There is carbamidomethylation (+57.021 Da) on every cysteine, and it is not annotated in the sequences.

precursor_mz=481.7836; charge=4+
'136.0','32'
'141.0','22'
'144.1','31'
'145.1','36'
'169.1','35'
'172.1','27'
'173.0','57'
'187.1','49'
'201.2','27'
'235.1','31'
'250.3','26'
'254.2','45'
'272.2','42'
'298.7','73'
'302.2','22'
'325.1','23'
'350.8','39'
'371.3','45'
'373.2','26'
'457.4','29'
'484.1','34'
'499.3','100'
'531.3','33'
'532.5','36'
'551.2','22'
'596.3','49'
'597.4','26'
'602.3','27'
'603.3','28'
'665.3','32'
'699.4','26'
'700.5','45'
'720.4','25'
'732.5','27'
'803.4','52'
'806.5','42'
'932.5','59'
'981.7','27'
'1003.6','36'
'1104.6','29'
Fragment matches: y5 (499.3) | y5^2 (250.3) | y6 +P (596.3) | y6^2 (298.7) | y8 +PL (806.5) | b3 +TLR (371.3) | b9 (981.7) | b12^2 +HPL (665.3) | a2 (187.1) | b10-H2O^2 or b10-NH3^2 (551.2)
Best hit: TLRIPETGLHPLPPGLGR (strong)
Mods: none | Precursor error: -0.1 ppm | Explained intensity: 32% | Backbone bonds with an ion: 5 of 17 | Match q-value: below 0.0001 | Source protein: Integral membrane protein (MSMEI_6600, I7GG50) | Protein positions: 26-43 | Species: Mycolicibacterium smegmatis | Precursor neutral mass: 1923.105 Da

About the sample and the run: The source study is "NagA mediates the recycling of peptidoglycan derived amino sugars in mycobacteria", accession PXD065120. organism=Mycolicibacterium smegmatis. The sample: material: whole cells; medium: Middlebrook 7H9; time: mid-exponential phase (OD600 0.8); genotype: wild type. The protease used was trypsin. Acquisition instrument: Orbitrap Fusion. Low-resolution MS/MS; allow 0.5 m/z on fragment masses.